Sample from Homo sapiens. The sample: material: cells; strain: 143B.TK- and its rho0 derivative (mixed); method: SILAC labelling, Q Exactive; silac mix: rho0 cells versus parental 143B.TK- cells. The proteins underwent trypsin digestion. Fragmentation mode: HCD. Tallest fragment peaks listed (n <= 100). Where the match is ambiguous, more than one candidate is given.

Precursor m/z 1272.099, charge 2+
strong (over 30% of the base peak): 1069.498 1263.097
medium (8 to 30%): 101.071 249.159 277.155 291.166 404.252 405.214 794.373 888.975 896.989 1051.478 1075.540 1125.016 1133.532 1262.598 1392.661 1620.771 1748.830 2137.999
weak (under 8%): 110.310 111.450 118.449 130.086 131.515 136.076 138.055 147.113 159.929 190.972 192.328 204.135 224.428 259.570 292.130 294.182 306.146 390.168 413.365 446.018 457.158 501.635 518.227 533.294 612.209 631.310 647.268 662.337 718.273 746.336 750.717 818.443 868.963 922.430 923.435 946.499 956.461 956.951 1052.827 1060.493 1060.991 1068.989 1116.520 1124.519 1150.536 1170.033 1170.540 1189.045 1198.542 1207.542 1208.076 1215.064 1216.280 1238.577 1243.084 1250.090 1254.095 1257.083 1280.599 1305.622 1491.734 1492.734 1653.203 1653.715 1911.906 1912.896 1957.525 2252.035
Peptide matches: {"LYQPEYQEVSTEEQREEISGK selected as M+1": "90%"}
Theoretical neutral mass: 2541.1871 Da
Backbone bonds with an ion: 18 of 20
Protein match: Hypoxia up-regulated protein 1 (HYOU1, Q9Y4L1)
Interpreted peaks: immonium Q at 101.07, y1-NH3 at 130.09, immonium Y at 136.08, y1 at 147.11, y2 at 204.14, a2 at 249.16, b2 at 277.16, y3 at 291.17, int. YQ at 292.13, int. PEY at 390.17, y4 at 404.25, b3 at 405.21, int. YQPE at 518.23, y5 at 533.29, b5 at 631.31, int. PEYQE at 647.27, y6 at 662.34, int. PEYQEV at 746.34, b6 at 794.37, y7 at 818.44, b7 at 922.43, b7 iso1 at 923.44, y8 at 946.50, y16 2+ at 956.46, b8 at 1051.48, y18-H2O 2+ at 1060.49, y18-H2O 2+ iso1 at 1060.99, y18 2+ at 1069.50, y9 at 1075.54, y19-H2O 2+ at 1124.52, y19-NH3 2+ at 1125.02, y19 2+ at 1133.53, b9 at 1150.54, b19 2+ at 1170.03, b19 2+ iso1 at 1170.54, b20 2+ at 1198.54, y20 2+ at 1215.06, parent-H2O 2+ at 1262.60, parent-NH3 2+ at 1263.10, y11 at 1305.62, y12 at 1392.66, y13 at 1491.73, y13 iso1 at 1492.73, y14 at 1620.77, y15 at 1748.83, y16 at 1911.91, y16 iso1 at 1912.90, y18 at 2138.00, b18 at 2252.04